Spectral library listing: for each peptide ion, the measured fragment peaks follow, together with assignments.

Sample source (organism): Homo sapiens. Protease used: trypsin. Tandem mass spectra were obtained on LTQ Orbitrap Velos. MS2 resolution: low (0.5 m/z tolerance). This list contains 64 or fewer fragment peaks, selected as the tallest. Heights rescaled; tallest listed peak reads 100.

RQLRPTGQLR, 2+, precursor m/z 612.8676
(175.13, 2) = y1
(240.26, 3)
(268.27, 2)
(273.19, 2)
(285.31, 1)
(336.41, 1)
(355.25, 1)
(356.25, 2)
(381.39, 2)
(384.40, 2)
(396.59, 2)
(398.44, 2)
(405.54, 2)
(439.62, 2)
(455.53, 3) = y4-H2O
(469.57, 6)
(473.38, 3) = y4
(478.45, 13)
(512.20, 13)
(513.06, 14)
(526.50, 15) = a4
(535.04, 100) = y9^2+
(570.16, 8)
(573.71, 8)
(574.63, 31) = y5
(582.81, 50)
(583.52, 47)
(586.76, 6)
(587.56, 7)
(653.46, 2) = y6-H2O
(654.58, 2) = y6-NH3
(669.41, 1)
(671.57, 14) = y6
(672.53, 6) = y6 13C
(674.44, 3)
(708.91, 1)
(718.51, 1)
(735.63, 2) = b6-NH3
(767.51, 1)
(775.58, 2)
(784.64, 1)
(785.66, 2)
(792.66, 2)
(793.70, 1)
(810.60, 1)
(880.65, 1)
(898.77, 1)
(903.61, 2)
(912.66, 2)
(920.65, 2) = b8-NH3
(921.73, 1) = b8-NH3 13C
(923.63, 2) = y8-NH3
(940.70, 2)
(980.76, 2)
(985.63, 3)
(1008.67, 5)
(1009.77, 3)
(1033.66, 3) = b9-NH3
(1034.65, 3)
(1050.76, 2)
(1051.74, 5) = y9-NH3
(1068.74, 4) = y9
(1069.77, 2) = y9 13C
Conf.: confident

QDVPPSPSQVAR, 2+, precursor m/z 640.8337
(209.07, 2)
(210.12, 1)
(226.12, 4) = b2-H2O
(227.13, 1)
(244.24, 4) = b2
(246.26, 1) = y2
(255.16, 1)
(279.27, 1)
(325.25, 5) = b3-H2O
(326.23, 3)
(329.25, 2) = y6^2+
(343.26, 13) = b3
(344.32, 2)
(345.35, 2) = y3
(363.44, 2)
(397.37, 2)
(412.35, 2)
(419.38, 3)
(421.40, 4) = y8^2+
(434.36, 2)
(442.25, 3)
(460.55, 5)
(469.98, 100) = y9^2+
(476.40, 5)
(494.23, 4)
(512.26, 3)
(519.55, 7)
(520.41, 3)
(527.09, 4)
(534.67, 3)
(537.09, 3)
(577.34, 4)
(591.50, 4)
(596.21, 4)
(604.62, 6)
(605.51, 5)
(606.27, 7)
(610.31, 6)
(614.62, 6)
(657.48, 13) = y6
(658.46, 5) = y6 13C
(673.05, 1)
(680.97, 1)
(681.67, 2)
(708.56, 2)
(728.56, 2)
(742.81, 2)
(744.27, 5)
(752.59, 3)
(753.82, 2)
(758.92, 2)
(780.97, 2)
(822.52, 2)
(823.27, 2)
(836.25, 1)
(841.60, 12) = y8
(842.65, 4) = y8 13C
(931.49, 1)
(938.62, 43) = y9
(939.62, 17) = y9 13C
(952.56, 2)
(986.77, 1)
(1004.55, 1)
(1037.65, 4) = y10
Conf.: confident

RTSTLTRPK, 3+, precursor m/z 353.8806
(125.13, 2)
(129.06, 4)
(130.11, 2)
(147.17, 1)
(168.98, 1)
(187.18, 1)
(191.72, 4)
(200.63, 3)
(205.40, 2)
(209.70, 3)
(214.24, 8)
(215.24, 1)
(226.07, 4)
(227.21, 1)
(230.34, 2)
(233.60, 1)
(234.29, 2)
(240.31, 2)
(241.32, 2)
(242.30, 3)
(244.14, 6)
(248.36, 5)
(251.33, 11) = y4^2+
(258.28, 7) = b2
(299.06, 4)
(307.88, 15) = y5^2+
(309.27, 4)
(317.12, 5)
(327.37, 15)
(328.35, 4)
(330.17, 4)
(373.33, 7)
(400.35, 19) = y3
(402.39, 9)
(409.00, 21) = b7^2+
(428.35, 23) = b4-H2O
(446.38, 72) = b4
(447.35, 15) = b4 13C
(457.54, 23) = b8^2+
(466.47, 33)
(483.43, 9) = y4-H2O
(484.40, 5)
(501.41, 100) = y4
(502.42, 24) = y4 13C
(503.42, 3)
(559.42, 11) = b5
(560.52, 2) = b5 13C
(579.50, 2)
(580.48, 1)
(596.61, 3)
(597.58, 2)
(614.50, 12) = y5
(615.49, 5) = y5 13C
(660.49, 1) = b6
Conf.: confident